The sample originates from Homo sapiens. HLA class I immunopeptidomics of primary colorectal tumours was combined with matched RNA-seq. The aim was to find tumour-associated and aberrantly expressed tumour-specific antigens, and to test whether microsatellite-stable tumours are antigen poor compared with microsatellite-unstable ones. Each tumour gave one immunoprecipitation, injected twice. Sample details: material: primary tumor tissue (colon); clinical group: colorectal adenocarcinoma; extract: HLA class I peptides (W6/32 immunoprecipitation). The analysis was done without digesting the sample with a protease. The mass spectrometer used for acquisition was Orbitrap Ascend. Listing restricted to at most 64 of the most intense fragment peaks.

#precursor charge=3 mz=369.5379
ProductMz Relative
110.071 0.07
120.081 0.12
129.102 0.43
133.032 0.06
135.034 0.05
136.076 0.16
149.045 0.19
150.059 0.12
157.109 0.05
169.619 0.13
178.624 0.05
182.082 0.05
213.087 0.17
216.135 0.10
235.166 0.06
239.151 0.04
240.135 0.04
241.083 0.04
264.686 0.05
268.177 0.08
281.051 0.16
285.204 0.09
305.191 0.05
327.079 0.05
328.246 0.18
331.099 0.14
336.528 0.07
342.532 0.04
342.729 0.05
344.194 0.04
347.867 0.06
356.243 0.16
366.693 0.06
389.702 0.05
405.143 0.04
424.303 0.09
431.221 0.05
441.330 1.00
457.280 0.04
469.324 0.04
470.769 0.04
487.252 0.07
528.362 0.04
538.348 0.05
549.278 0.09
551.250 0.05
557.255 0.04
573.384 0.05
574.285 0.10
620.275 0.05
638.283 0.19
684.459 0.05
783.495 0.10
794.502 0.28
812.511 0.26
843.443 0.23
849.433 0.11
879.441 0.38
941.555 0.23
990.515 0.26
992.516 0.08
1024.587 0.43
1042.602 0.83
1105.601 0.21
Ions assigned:
* 551.250 = y4
* 638.283 = y5 +S
* 285.204 = b2 +RK
* 356.243 = b3 +A
* 178.624 = b3^2
* 469.324 = b4 +L
* 235.166 = b4^2
* 684.459 = b6 +SK
* 342.729 = b6^2
* 812.511 = b7 +Q
* 941.555 = b8 +E
* 405.143 = y3-H2O
* 487.252 = y4-CH4SO
* 574.285 = y5-CH4SO
* 620.275 = y5-H2O
* 268.177 = b2-NH3
* 169.619 = b3-H2O^2
* 538.348 = b5-H2O
* 794.502 = b7-H2O
* 328.246 = a3
* 441.330 = a4
* 344.194 = int SKQ
* 457.280 = int LSKQ
Proposed sequence: RKALSKQEM[Oxidation]
Estimated confidence: 99%
Elemental formula: C45H83N15O15S
Calculated mass: 1105.5914 Da
Mass error: +0.4 ppm
Neutral mass: 1105.592 Da
Stretches of unproven order: R1-K2